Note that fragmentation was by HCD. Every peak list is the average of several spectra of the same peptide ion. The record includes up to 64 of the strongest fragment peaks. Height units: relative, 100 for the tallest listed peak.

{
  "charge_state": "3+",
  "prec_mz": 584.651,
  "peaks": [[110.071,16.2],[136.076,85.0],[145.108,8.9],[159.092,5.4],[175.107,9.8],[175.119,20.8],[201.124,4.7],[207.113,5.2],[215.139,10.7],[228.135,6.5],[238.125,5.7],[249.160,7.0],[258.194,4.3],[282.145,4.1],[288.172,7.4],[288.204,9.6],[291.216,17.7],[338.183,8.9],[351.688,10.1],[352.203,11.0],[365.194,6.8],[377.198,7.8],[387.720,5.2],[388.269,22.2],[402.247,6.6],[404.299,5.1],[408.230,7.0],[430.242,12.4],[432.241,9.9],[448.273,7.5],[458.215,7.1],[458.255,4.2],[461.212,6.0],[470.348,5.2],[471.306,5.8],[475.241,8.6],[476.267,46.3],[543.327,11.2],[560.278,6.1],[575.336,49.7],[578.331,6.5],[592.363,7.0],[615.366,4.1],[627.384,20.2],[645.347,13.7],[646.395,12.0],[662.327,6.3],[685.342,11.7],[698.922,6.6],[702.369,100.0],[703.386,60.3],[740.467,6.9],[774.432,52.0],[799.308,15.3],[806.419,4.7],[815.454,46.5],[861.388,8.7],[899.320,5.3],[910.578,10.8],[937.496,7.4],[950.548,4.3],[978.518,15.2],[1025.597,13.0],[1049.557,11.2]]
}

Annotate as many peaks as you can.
{"Imm-H": 110.071, "Imm-Y": 136.076, "tag ion": 145.108, "y1": 175.119, "internal TV": 201.124, "internal VQ": 228.135, "y3^2": 238.125, "y2": 338.183, "y6^2": 351.688, "internal GGIH": 365.194, "b2": 377.198, "y7^2": 408.230, "a3": 448.273, "y3-NH3": 458.215, "b3-H2O": 458.255, "y3": 475.241, "b3": 476.267, "b4": 575.336, "y5": 645.347, "y6-NH3": 685.342, "y6": 702.369, "b6": 774.432, "y7": 815.454, "b7": 937.496, "y8": 978.518, "y9": 1049.557}

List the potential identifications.
[iTRAQ4plex]-MTVVQAYIGGIHYR
Posterior probability: 0.99

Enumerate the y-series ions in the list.
y1, y2, y3, y5, y6, y7, y8 and y9.

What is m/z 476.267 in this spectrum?
For m/z 476.267, the assignment is b3: the first 3 residues (MTV), charge 1+.

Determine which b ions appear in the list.
b2, b3, b4, b6 and b7.